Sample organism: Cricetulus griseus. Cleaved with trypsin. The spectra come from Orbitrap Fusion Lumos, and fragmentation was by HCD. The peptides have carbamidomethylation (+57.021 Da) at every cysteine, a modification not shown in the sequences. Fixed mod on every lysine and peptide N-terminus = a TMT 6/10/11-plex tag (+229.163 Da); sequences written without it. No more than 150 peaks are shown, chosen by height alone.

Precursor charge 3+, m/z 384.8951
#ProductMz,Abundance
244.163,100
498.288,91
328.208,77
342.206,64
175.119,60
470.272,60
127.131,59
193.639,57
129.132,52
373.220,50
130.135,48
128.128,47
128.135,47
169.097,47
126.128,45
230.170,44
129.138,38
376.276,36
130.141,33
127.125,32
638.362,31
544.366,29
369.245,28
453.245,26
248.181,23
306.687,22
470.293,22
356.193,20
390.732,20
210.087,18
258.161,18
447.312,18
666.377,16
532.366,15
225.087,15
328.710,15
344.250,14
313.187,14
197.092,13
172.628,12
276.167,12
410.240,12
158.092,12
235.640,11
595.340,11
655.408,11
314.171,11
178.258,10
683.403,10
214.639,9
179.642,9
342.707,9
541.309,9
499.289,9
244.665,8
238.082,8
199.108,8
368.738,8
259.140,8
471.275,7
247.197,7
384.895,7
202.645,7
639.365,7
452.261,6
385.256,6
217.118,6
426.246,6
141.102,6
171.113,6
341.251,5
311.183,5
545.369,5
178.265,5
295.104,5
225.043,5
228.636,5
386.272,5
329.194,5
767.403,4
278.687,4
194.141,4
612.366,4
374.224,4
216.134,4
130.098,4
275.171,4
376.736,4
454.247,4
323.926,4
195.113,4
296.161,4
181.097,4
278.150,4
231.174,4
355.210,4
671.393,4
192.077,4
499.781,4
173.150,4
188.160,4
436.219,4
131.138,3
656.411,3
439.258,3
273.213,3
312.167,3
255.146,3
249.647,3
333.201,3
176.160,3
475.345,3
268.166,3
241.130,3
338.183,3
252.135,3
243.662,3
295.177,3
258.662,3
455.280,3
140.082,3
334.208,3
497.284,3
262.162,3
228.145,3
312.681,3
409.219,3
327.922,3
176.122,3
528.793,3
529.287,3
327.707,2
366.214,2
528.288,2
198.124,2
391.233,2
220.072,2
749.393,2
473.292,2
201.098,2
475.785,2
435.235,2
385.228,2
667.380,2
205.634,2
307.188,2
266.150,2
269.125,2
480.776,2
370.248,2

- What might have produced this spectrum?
  1. REPAPPTR | almost certain

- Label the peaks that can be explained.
  tag reporter (126.128), tag reporter (127.125), tag reporter (127.131), tag reporter (128.128), tag reporter (128.135), tag reporter (129.132), tag reporter (129.138), tag reporter (130.135), tag reporter (130.141), tag reporter (131.138), PA-CO internal (141.102), y1-NH3+ (158.092), PA internal (169.097), PT-CO internal (171.113), y1+ (175.119), y1+ M+1 (176.122), PT-H2O internal (181.097), b1++ (193.639), b1++ M+1 (194.141), PP internal (195.113), PT internal (199.108), cleaved tag (230.170), cleaved tag M+1 (231.174), y4++ (235.640), b2-NH3++ (249.647), b2++ (258.161), b2++ M+1 (258.662), y2-NH3+ (259.140), PAP internal (266.150), y2+ (276.167), PPT-H2O internal (278.150), PPT internal (296.161), b3++ (306.687), b3++ M+1 (307.188), b4-H2O++ (333.201), b4++ (342.206), b4++ M+1 (342.707), y3-H2O+ (355.210), y3-NH3+ (356.193), y3+ (373.220), y3+ M+1 (374.224), prec+++ (384.895), prec+++ M+1 (385.228), b5++ (390.732), b5++ M+1 (391.233), b6++ (439.258), y4-H2O+ (452.261), y4-NH3+ (453.245), y4-NH3+ M+1 (454.247), y4+ (470.272), y4+ M+1 (471.275), b7-H2O++ (480.776), b2-NH3+ (498.288), b2-NH3+ M+1 (499.289), y5+ (541.309), b3-NH3+ (595.340), b3+ (612.366), y6+ (638.362), y6+ M+1 (639.365), a4+ (655.408), a4+ M+1 (656.411), b4-NH3+ (666.377), b4-NH3+ M+1 (667.380), b4+ (683.403), y7-H2O+ (749.393), y7+ (767.403)

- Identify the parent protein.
  Microtubule-associated protein 1S (H671_1g2639, A0A061IMC6), residues 510 to 517 (not unique: other genes encoding it, 1).